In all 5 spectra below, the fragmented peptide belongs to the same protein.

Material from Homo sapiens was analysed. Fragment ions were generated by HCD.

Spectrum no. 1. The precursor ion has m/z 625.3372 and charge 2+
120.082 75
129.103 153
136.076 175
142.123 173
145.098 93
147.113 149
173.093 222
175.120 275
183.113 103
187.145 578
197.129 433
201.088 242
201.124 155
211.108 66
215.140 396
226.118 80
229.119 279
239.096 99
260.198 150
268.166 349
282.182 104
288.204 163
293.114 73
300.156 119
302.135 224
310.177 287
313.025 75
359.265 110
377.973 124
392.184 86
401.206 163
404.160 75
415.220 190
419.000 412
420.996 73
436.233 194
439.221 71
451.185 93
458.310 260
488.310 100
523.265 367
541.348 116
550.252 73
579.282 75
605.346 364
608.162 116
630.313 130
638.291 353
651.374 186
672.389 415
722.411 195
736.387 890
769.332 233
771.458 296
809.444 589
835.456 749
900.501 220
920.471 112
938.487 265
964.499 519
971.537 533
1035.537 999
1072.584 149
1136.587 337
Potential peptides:
#1 ITAEVMM[+15.9949]GILR [high]
Ion assignments:
* 145.098 = internal TA-CO
* 173.093 = internal TA
* 175.120 = y1+
* 187.145 = a2+
* 197.129 = b2-H2O+
* 201.088 = internal AE
* 201.124 = internal EV-CO
* 211.108 = internal EV-H2O
* 215.140 = b2+
* 229.119 = internal EV
* 268.166 = b3-H2O+
* 288.204 = y2+
* 300.156 = internal AEV
* 302.135 = internal TAE
* 401.206 = internal TAEV
* 415.220 = b4+
* 458.310 = y4+
* 541.348 = y5-CH4SO+
* 605.346 = y5+
* 672.389 = y6-CH4SO+
* 736.387 = y6+
* 771.458 = y7-CH4SO+
* 835.456 = y7+
* 900.501 = y8-CH4SO+
* 964.499 = y8+
* 971.537 = y9-CH4SO+
* 1035.537 = y9+
* 1072.584 = y10-CH4SO+
* 1136.587 = y10+

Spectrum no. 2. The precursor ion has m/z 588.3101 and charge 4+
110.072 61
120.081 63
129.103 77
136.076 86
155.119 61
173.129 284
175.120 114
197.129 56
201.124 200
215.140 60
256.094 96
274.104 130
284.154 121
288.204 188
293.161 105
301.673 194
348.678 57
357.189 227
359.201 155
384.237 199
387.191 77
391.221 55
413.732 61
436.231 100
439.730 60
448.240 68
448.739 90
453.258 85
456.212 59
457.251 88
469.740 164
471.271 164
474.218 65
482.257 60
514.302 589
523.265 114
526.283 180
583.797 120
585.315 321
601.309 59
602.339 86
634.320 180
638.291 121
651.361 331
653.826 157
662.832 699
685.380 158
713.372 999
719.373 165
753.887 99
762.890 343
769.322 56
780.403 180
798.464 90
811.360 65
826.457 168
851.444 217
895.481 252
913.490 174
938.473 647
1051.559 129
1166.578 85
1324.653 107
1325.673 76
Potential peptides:
#1 RNISNQLSIGTDISAQ[+0.9840]HPELR [high]
Ion assignments:
* 110.072 = immonium H
* 173.129 = internal IS-CO
* 175.120 = y1+
* 201.124 = internal IS
* 256.094 = internal GTD-H2O
* 274.104 = internal GTD
* 284.154 = b5-H2O++
* 288.204 = y2+
* 293.161 = b5++
* 348.678 = b6-NH3++
* 357.189 = b6++
* 384.237 = b3+
* 387.191 = internal IGTD
* 413.732 = b7++
* 448.240 = b8-H2O++
* 448.739 = b8-NH3++
* 453.258 = b4-H2O+
* 457.251 = b8++
* 469.740 = y8++
* 471.271 = b4+
* 514.302 = y4+
* 526.283 = y9++
* 583.797 = y10++
* 585.315 = b5+
* 634.320 = y11++
* 651.361 = y5+
* 653.826 = y12-H2O++
* 662.832 = y12++
* 685.380 = a6+
* 713.372 = b6+
* 719.373 = y13++
* 753.887 = y14-H2O++
* 762.890 = y14++
* 780.403 = y6+
* 798.464 = a7+
* 826.457 = b7+
* 851.444 = y7+
* 895.481 = b8-H2O+
* 913.490 = b8+
* 938.473 = y8+
* 1051.559 = y9+
* 1166.578 = y10+
* 1324.653 = y12+

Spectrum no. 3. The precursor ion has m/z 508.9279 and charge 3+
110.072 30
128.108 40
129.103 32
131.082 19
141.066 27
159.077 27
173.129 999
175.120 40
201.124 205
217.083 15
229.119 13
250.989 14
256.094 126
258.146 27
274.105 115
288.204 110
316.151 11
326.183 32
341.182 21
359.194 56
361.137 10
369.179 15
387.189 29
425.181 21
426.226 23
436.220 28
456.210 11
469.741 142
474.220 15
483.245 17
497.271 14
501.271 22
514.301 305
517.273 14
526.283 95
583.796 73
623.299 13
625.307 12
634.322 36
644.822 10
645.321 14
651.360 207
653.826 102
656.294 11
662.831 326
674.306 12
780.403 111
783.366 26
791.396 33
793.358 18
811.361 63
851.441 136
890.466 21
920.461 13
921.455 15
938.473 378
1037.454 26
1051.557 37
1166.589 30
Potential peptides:
#1 SIGTDISAQ[+0.9840]HPELR [high]
Ion assignments:
* 110.072 = immonium H
* 131.082 = internal GT-CO
* 141.066 = internal GT-H2O
* 159.077 = internal GT
* 173.129 = a2+
* 175.120 = y1+
* 201.124 = b2+
* 217.083 = internal TD
* 229.119 = internal DI
* 256.094 = internal GTD-H2O
* 258.146 = b3+
* 274.105 = internal GTD
* 288.204 = y2+
* 316.151 = internal DIS
* 326.183 = y5++
* 341.182 = b4-H2O+
* 359.194 = b4+
* 387.189 = internal IGTD
* 425.181 = internal SAQ[+0.9840]H
* 426.226 = y7++
* 456.210 = b5-H2O+
* 469.741 = y8++
* 474.220 = b5+
* 497.271 = y4-NH3+
* 514.301 = y4+
* 517.273 = y9-H2O++
* 526.283 = y9++
* 583.796 = y10++
* 634.322 = y11++
* 651.360 = y5+
* 653.826 = y12-H2O++
* 662.831 = y12++
* 780.403 = y6+
* 851.441 = y7+
* 920.461 = y8-H2O+
* 921.455 = y8-NH3+
* 938.473 = y8+
* 1051.557 = y9+
* 1166.589 = y10+

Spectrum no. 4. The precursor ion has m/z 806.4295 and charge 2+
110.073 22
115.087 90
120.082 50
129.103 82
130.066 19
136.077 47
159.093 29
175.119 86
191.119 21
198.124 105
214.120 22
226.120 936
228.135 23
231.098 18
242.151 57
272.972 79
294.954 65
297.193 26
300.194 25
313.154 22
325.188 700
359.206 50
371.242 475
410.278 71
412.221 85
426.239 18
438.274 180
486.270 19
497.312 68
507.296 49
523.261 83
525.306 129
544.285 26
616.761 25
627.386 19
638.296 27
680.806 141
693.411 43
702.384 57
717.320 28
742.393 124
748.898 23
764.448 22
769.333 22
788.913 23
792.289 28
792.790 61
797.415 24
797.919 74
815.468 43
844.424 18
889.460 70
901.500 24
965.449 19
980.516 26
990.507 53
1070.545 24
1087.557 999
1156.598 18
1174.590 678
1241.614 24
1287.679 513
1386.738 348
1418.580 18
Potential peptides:
#1 PQVLSPTFGAQDPVR [high]
Ion assignments:
* 120.082 = immonium F
* 175.119 = y1+
* 198.124 = a2+
* 226.120 = b2+
* 228.135 = internal QV
* 297.193 = a3+
* 300.194 = internal VLS
* 325.188 = b3+
* 371.242 = y3+
* 410.278 = a4+
* 438.274 = b4+
* 486.270 = y4+
* 497.312 = a5+
* 507.296 = b5-H2O+
* 525.306 = b5+
* 544.285 = y10++
* 742.393 = y7+
* 748.898 = y14-H2O++
* 797.919 = precursor-NH3++
* 889.460 = y8+
* 980.516 = b10-H2O+
* 990.507 = y9+
* 1070.545 = y10-NH3+
* 1087.557 = y10+
* 1174.590 = y11+
* 1241.614 = b12+
* 1287.679 = y12+
* 1386.738 = y13+

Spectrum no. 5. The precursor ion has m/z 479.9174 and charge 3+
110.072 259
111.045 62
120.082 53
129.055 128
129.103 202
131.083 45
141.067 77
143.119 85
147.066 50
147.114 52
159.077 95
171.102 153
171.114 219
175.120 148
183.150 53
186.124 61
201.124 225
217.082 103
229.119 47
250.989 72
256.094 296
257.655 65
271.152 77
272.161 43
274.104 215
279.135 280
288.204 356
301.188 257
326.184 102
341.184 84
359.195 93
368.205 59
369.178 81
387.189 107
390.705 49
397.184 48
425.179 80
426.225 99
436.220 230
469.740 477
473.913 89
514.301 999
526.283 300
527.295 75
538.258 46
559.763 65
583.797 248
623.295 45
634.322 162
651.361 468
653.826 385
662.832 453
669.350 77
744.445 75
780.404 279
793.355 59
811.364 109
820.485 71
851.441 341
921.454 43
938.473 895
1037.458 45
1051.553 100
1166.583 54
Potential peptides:
#1 IGTDISAQ[+0.9840]HPELR [high]
Ion assignments:
* 110.072 = immonium H
* 131.083 = internal GT-CO
* 141.067 = internal GT-H2O
* 143.119 = a2+
* 159.077 = internal GT
* 171.114 = b2+
* 175.120 = y1+
* 201.124 = internal IS
* 217.082 = internal TD
* 229.119 = internal DI
* 256.094 = internal GTD-H2O
* 257.655 = y4++
* 272.161 = b3+
* 274.104 = internal GTD
* 288.204 = y2+
* 326.184 = y5++
* 359.195 = a4+
* 369.178 = b4-H2O+
* 387.189 = b4+
* 390.705 = y6++
* 425.179 = internal SAQ[+0.9840]H
* 426.225 = y7++
* 469.740 = y8++
* 473.913 = precursor-H2O+++
* 514.301 = y4+
* 526.283 = y9++
* 583.797 = y10++
* 634.322 = y11++
* 651.361 = y5+
* 653.826 = y12-H2O++
* 662.832 = y12++
* 780.404 = y6+
* 851.441 = y7+
* 921.454 = y8-NH3+
* 938.473 = y8+
* 1051.553 = y9+
* 1166.583 = y10+

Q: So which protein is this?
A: Secernin-2 (SCRN2, Q96FV2).

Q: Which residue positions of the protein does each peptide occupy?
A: RNISNQLSIGTDISAQHPELR (189-209), SIGTDISAQHPELR (196-209), IGTDISAQHPELR (197-209), ITAEVMMGILR (260-270), PQVLSPTFGAQDPVR (329-343).

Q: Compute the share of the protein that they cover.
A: Covered: 47 of 425 residues = 11%.